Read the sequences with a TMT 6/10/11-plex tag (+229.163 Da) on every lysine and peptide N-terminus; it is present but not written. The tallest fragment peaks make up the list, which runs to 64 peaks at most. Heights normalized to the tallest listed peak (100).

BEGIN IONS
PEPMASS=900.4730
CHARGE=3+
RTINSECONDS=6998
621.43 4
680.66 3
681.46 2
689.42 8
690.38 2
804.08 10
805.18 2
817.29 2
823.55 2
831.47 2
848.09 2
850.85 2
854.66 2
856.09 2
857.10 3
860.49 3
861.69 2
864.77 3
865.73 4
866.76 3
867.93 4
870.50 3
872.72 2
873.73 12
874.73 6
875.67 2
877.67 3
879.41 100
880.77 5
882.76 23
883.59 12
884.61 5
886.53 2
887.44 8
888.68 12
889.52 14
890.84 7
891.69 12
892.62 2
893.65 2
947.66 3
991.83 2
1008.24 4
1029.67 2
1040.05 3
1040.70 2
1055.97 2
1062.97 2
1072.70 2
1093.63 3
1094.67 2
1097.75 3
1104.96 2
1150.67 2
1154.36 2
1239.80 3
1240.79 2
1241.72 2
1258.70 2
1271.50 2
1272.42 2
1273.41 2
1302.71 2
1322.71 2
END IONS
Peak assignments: 621.43 = y5, 689.42 = y10^2, 1322.71 = b9, 1040.05 = b14^2, 804.08 = y12^2 or b12^2
ID: VIM[+15.9949]ELFDNDQVGKDEFLGR
Assignment confidence: 0.90
Mods: oxidation on M3
Precursor mass error: -2.6 ppm
Cleavages seen: 2 of 18
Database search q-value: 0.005
Organism: Homo sapiens
Order not fixed by the main ion series: V1-D9, Q10-D14, E15-R19

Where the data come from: Sample from Homo sapiens. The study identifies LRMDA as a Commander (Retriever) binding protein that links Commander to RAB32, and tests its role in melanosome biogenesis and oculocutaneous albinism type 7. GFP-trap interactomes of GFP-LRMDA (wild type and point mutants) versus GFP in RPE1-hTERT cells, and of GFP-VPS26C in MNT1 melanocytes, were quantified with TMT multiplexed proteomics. Experimental condition: material: GFP-trap pulldown from cultured cells; treatment: GFP-trap pull-down; method: TMT 10plex, high-pH fractionated, SPS-MS3, Proteome Discoverer result file. The proteins had been digested by trypsin. Tandem mass spectra were obtained by CID. The fragment scans are low resolution (about ±0.5 m/z).